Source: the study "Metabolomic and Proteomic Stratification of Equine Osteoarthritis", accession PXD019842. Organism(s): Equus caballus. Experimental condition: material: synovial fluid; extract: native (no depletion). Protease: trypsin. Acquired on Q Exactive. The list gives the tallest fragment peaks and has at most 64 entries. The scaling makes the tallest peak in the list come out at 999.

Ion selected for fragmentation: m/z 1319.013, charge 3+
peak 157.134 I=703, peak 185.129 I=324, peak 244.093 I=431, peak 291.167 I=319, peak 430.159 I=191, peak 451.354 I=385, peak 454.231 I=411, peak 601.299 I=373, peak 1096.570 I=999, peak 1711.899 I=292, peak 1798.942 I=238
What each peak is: 291.167 y3 | 454.231 y4 | 601.299 y5 | 1096.570 y10 | 1711.899 y15 | 1798.942 y16 | 185.129 b2 | 157.134 a2 | 244.093 internal-NE | 430.159 internal-ADNE
Call: AIADNEADAVTLDAGLVFEAGLSPYNLKPVVAEFYGSK
Confidence: 60%
Alternatives: none of these 40%
Neutral mass: 3954.017 Da